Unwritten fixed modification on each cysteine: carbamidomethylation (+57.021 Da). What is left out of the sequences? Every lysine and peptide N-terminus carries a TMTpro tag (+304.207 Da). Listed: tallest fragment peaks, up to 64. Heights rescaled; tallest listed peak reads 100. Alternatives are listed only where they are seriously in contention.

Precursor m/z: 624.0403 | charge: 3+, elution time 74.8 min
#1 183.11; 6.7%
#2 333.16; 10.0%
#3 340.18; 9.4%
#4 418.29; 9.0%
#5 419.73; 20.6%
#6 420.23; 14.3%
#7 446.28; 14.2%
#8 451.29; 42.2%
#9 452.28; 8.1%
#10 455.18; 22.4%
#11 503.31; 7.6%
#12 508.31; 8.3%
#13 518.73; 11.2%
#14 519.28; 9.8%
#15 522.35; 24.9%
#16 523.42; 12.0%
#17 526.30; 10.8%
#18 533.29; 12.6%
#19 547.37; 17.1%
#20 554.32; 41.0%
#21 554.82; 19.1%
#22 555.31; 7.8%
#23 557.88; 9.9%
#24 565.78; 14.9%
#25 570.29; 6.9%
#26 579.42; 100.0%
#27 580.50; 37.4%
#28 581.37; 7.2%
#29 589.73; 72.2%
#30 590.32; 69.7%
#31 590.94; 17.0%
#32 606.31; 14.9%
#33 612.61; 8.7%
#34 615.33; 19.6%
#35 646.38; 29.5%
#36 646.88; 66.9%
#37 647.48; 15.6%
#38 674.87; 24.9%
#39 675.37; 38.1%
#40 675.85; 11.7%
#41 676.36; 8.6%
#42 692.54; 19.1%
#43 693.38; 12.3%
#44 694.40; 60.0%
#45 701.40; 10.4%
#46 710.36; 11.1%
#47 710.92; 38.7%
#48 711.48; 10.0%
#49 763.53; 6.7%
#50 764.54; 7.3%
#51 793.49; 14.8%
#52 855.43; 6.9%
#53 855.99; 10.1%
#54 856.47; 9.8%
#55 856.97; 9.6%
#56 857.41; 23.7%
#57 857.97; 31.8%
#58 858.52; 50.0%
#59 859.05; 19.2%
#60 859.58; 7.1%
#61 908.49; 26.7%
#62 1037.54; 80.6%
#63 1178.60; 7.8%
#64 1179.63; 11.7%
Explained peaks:
419.73	b4^2
451.29	y1
518.73	b6^2
522.35	y2
554.32	b7^2
579.42	y3
589.73	b8^2
646.38	b9^2
675.37	b10^2
692.54	y4
710.36	b11^2 or y11^2
763.53	y5
1178.60	b8
Assignment: FRDDVVAAIGAK - almost certain
Formula: C72[13C]14H142N18[15N]4O23; Calculated mass: 1869.0969 Da; Precursor mass error: +1.1 ppm; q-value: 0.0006; Protein: Sulfurtransferase (KY5_3789c, A0A291QBE7); Location: 149-160; Peptide ends: one end was not made by the enzyme; Order taken from the database: F1-D4

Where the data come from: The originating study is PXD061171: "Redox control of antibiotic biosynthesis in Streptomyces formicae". Material from Streptomyces formicae was analysed. Experimental condition: material: whole-cell biomass; medium: SFM agar; time: 5 days growth. Digest: trypsin. Mass spectrometer: Orbitrap Eclipse. Fragmentation method: CID. MS2 resolution: low (0.5 m/z tolerance).